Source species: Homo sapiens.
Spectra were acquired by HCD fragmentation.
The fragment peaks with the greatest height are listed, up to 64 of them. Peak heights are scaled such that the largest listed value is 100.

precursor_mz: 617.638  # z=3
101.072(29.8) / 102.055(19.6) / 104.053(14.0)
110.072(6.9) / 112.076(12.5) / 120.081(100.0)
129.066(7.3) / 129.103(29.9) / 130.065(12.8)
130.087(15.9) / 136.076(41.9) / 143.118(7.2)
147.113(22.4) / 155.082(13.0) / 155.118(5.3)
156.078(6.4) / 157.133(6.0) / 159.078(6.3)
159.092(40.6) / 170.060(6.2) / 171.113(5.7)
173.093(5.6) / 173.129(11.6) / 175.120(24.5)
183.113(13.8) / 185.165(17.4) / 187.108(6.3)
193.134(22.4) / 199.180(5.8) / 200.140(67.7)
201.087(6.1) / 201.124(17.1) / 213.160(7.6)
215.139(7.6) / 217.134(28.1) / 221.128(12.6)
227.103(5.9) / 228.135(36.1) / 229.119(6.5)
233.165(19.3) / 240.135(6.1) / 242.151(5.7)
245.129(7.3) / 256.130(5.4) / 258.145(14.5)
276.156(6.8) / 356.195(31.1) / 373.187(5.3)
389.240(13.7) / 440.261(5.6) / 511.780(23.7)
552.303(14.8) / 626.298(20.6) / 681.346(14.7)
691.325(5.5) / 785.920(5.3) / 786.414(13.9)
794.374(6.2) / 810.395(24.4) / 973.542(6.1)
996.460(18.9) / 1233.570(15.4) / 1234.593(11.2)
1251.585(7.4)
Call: NLQPFPGTWEEYLEK - 99%
Theoretical neutral mass: 1849.8887 Da | Intensity explained: 65% | Cleavages seen: 10 of 14 | Protein's organism: Homo sapiens | Precursor neutral mass: 1849.892 Da | Order not shown by the fragments: N1-L2, P4-F5, P6-T8
Peaks accounted for: 120.081 = immonium F | 200.140 = a2 | 136.076 = immonium Y | 159.092 = immonium W | 228.135 = b2 | 356.195 = b3 | 129.103 = y1-H2O | 101.072 = immonium Q | 217.134 = internal-PF-CO | 810.395 = y6 | 147.113 = y1 | 626.298 = y10++ | 102.055 = immonium E | 996.460 = y7 | 130.087 = y1-NH3 | 1233.570 = y10-H2O | 552.303 = y4 | 681.346 = y5 | 258.145 = y2-H2O | 389.240 = y3 | 155.082 = internal-PG | 1251.585 = y10 | 245.129 = internal-PF | 276.156 = y2 | 159.078 = internal-GT | 242.151 = internal-LQ | 691.325 = y11-NH3++ | 256.130 = internal-PGT | 373.187 = internal-QPF